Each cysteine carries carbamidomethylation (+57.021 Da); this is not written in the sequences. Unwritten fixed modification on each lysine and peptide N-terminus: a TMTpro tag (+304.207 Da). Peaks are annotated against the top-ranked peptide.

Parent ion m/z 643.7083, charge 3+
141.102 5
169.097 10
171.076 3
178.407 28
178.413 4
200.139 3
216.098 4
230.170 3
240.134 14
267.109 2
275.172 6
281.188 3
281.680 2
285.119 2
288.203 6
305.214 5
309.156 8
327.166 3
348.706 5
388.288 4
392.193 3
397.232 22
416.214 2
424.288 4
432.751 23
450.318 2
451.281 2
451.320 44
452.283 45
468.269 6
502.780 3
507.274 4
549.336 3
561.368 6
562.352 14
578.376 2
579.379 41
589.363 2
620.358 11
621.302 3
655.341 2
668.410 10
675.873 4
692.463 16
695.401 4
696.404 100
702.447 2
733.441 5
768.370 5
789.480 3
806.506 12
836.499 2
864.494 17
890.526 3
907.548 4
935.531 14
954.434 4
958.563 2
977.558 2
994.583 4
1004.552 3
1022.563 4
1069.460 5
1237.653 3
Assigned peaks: 451.320 = y1; 579.379 = y2; 692.463 = y3; 806.506 = y4; 907.548 = y5; 994.583 = y6; 452.283 = b1; 549.336 = b2; 696.404 = b3; 864.494 = b5; 935.531 = b6; 1022.563 = b7; 1237.653 = b9; 561.368 = y2-H2O; 562.352 = y2-NH3; 281.680 = y2-NH3++; 789.480 = y4-NH3; 890.526 = y5-NH3; 977.558 = y6-NH3; 1004.552 = b7-H2O; 424.288 = a1; 668.410 = a3; 836.499 = a5; 141.102 = int. PA-CO; 169.097 = int. PA; 216.098 = int. TN; 240.134 = int. PAA; 327.166 = int. PAAS; 416.214 = int. STNL; 305.214 = tag ion
Peptide call: FPFPAASTNLQK (99%)
Formula: C78[13C]14H143N17[15N]4O23; Calculated mass: 1928.1017 Da; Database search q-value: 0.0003; Species: Homo sapiens; Precursor neutral mass: 1928.103 Da; Order not fixed by the main ion series: P4-A5

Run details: Sampled organism(s): Homo sapiens. Conditions of this sample: strain: HCT116; material: cell lysate; extract: soluble fraction after 48-58 °C heat gradient; multiplexed treatments: water control, O-acetyl-ADP-ribose, ADP-ribose, nicotinamide, NAD, AMP (1 mM each). Peptides were produced with trypsin as the protease. Instrument = Orbitrap Fusion Lumos; fragmentation = HCD.